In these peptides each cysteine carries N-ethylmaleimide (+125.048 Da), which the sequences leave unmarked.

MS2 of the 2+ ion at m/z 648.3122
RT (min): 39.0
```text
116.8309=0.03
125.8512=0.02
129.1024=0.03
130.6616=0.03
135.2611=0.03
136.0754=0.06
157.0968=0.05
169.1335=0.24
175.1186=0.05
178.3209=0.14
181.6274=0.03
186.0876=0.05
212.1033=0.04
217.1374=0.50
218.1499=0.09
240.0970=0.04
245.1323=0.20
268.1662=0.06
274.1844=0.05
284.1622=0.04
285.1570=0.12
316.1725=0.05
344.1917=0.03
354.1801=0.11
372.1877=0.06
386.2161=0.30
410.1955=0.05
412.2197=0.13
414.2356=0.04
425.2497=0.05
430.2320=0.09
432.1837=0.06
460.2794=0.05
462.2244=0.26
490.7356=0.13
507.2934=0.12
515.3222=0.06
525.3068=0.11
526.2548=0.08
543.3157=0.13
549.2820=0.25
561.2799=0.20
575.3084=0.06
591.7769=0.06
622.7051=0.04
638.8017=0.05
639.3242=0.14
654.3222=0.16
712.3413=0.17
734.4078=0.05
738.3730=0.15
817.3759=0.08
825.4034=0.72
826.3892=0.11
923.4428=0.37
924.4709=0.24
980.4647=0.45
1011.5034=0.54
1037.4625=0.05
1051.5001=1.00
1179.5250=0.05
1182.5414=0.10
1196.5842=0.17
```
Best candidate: IMAGPNYYPNR
Estimated confidence: 99%
PTMs: none; Molecular formula: C58H86N16O16S; Monoisotopic mass: 1294.6128 Da; Error: -2.3 ppm; Intensity explained: 46%; Bond coverage: 9 of 10; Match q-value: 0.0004; Observed mass: 1294.610 Da
Fragment ions: 136.0754 -> immonium Y, 175.1186 -> y1, 212.1033 -> internal PN, 217.1374 -> a2, 245.1323 -> b2, 316.1725 -> b3, 386.2161 -> y3, 462.2244 -> y7^2+, 490.7356 -> y8^2+, 526.2548 -> y9^2+, 549.2820 -> y4, 591.7769 -> y10^2+, 712.3413 -> y5, 826.3892 -> y6, 923.4428 -> y7, 980.4647 -> y8, 1051.5001 -> y9, 1182.5414 -> y10
Looks chimeric with: VGQSVSYDEIAK/2 at m/z 648.33, with 157.0968 -> b2, 218.1499 -> y2, 285.1570 -> b3, 372.1877 -> b4, 460.2794 -> y4, 575.3084 -> y5, 738.3730 -> y6, 825.4034 -> y7, 924.4709 -> y8, 1011.5034 -> y9, 1196.5842 -> y11

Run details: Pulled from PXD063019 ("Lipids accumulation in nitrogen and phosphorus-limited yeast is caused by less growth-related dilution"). Species in the dataset: Yarrowia lipolytica and Rhodotorula toruloides. Recorded for this sample: strain: IFO0880; material: cells; method: label-free data-dependent acquisition, Orbitrap Fusion Lumos. Proteins were proteolysed with trypsin. Precursor fragmentation: HCD.